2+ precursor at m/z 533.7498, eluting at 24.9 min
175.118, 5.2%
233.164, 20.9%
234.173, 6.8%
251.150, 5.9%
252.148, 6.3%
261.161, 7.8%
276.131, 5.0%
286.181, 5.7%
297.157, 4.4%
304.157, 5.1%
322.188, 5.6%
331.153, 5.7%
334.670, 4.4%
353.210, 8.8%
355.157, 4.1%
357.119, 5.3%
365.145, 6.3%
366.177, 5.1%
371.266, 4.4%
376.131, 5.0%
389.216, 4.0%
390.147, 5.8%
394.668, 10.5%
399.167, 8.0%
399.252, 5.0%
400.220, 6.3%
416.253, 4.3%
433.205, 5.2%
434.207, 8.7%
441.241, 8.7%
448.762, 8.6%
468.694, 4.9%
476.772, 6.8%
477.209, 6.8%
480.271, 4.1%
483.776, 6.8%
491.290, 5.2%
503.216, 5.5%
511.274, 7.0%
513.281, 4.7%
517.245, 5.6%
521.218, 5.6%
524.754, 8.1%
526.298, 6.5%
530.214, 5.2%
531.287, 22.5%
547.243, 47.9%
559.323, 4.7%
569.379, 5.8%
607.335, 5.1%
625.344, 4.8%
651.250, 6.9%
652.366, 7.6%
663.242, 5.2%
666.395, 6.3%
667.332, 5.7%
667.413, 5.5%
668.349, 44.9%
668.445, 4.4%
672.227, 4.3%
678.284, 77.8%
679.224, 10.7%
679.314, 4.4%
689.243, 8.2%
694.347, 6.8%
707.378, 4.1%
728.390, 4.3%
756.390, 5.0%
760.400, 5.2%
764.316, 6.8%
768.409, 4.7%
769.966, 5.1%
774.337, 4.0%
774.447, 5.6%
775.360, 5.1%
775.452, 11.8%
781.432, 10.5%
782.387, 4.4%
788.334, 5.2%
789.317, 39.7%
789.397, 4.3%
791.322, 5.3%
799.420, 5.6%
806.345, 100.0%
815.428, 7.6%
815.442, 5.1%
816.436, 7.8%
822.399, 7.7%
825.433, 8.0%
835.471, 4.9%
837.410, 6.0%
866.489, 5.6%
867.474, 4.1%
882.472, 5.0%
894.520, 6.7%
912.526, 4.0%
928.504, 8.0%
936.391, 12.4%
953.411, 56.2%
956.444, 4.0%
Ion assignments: y1 at 175.118 | a2 at 233.164 | b2 at 261.161 | int. FQ at 276.131 | y2 at 304.157 | b3 at 389.216 | y6-18^2 at 394.668 | y3 at 433.205 | y7-17^2 at 468.694 | y7^2 at 477.209 | int. FQMN at 521.218 | precursor-18^2 at 524.754 | y4-17 at 530.214 | y4 at 547.243 | y5 at 678.284 | y6-18 at 788.334 | y6-17 at 789.317 | y6 at 806.345 | y7-17 at 936.391 | y7 at 953.411
Rank 1: IFQMNEER - high
Mass error: -5.9 ppm | Matched intensity: 45% | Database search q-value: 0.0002 | From protein: Melanoma inhibitory activity protein 2 (MIA2, Q96PC5) | Protein's organism: Homo sapiens | Observed mass: 1065.485 Da | Residues the ladder does not order: none

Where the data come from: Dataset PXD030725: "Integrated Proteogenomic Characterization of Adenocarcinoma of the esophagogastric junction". This one is from Homo sapiens. Protease used: trypsin. These spectra were measured on autoflex.